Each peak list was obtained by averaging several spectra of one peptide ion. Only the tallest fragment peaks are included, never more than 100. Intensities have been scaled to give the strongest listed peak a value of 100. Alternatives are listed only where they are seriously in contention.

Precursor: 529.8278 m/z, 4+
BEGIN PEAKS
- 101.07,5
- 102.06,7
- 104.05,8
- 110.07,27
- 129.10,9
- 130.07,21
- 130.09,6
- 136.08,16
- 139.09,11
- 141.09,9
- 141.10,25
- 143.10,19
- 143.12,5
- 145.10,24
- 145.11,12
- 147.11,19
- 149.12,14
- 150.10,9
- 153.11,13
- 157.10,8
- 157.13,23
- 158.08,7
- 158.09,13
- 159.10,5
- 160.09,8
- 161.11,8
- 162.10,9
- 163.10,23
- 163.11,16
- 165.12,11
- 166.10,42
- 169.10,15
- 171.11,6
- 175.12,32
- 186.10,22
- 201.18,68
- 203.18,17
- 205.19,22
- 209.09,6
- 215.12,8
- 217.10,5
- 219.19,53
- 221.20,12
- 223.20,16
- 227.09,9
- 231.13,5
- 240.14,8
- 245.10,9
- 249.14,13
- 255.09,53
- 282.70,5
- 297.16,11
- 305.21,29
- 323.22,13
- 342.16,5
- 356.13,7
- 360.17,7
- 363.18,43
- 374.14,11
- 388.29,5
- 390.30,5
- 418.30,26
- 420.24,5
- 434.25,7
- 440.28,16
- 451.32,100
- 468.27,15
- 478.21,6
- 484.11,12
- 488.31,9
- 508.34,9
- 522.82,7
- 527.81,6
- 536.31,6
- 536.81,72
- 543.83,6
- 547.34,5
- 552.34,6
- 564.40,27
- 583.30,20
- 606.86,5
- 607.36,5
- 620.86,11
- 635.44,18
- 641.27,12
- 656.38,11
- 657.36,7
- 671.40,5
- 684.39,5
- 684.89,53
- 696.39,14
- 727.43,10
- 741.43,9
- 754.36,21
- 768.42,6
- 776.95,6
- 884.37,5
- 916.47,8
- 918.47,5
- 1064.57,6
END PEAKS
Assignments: 136.08 is imm. Y | 240.14 is internal PAA | 282.70 is y2++ | 297.16 is internal PAAG | 305.21 is cleaved tag | 440.28 is a1 | 451.32 is y1 | 468.27 is b1 | 527.81 is b4-H2O++ | 536.81 is b4++ | 564.40 is y2 | 583.30 is b2 | 620.86 is b6++ | 635.44 is y3 | 656.38 is b7++ | 684.89 is b8++ | 741.43 is b9++ | 776.95 is b10++
Likeliest peptide: [iTRAQ8plex]-YN[Deamidated]GK[iTRAQ8plex]PAAGIAIK[iTRAQ8plex]
Certainty: high
Runners-up: none found
Theoretical neutral mass: 2115.2820 Da | Intensity explained: 28% | Order not shown by the fragments: G3-K4, P5-A6

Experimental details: The sample comes from Escherichia coli. Frag. method: HCD.